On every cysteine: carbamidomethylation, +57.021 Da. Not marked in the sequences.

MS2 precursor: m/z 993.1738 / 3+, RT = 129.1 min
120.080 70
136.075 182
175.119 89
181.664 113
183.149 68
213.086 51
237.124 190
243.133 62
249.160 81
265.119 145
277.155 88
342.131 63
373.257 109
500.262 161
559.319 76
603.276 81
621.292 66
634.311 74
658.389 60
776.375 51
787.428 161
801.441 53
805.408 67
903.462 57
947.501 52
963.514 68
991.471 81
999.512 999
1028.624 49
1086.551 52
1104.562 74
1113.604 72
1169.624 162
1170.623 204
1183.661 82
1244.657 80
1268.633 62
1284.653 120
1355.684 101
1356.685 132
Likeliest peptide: TYVADALAADLYLEIADGLPDEVADVVR
Estimated probability: 0.99
Calculated mass: 2976.4968 Da
Precursor error: +0.9 ppm
Share of listed intensity explained: 81%
Bonds covered: 14 of 27
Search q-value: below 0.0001
Protein: Conserved protein (Rv3210c, O05856)
Residues: 114-141
Species: Mycobacterium tuberculosis
Order not shown by the fragments: T1-Y2, V3-A6, L7-A8, A9-D10, Y12-I15, G18-L19, P20-D21, A24-D25
Peaks accounted for:
- y9, 999.512
- y22-NH3++, 1170.623
- a2, 237.124
- imm(Y), 136.075
- y11, 1169.624
- y7, 787.428
- y9++, 500.262
- b2, 265.119
- y13 isotope, 1356.685
- y12, 1284.653
- y3, 373.257
- y13, 1355.684
- y1, 175.119
- internal LY, 277.155
- internal LY-CO, 249.160
- b10, 991.471
- b6-H2O, 603.276
- y5, 559.319
- y12-NH3++, 634.311
- b11, 1104.562
- b8, 805.408
- b6, 621.292
- internal PDE, 342.131
- internal LE, 243.133
- y6, 658.389
- b11-H2O, 1086.551
- internal PD, 213.086

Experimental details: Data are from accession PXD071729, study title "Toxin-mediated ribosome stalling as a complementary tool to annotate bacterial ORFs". Material from Mycobacterium tuberculosis H37Rv was analysed. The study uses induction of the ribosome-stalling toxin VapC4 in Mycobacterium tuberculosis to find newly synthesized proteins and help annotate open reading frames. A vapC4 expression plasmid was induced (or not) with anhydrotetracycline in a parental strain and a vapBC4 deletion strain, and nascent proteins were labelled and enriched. Proteins were cut into peptides with trypsin. Run on Orbitrap Eclipse.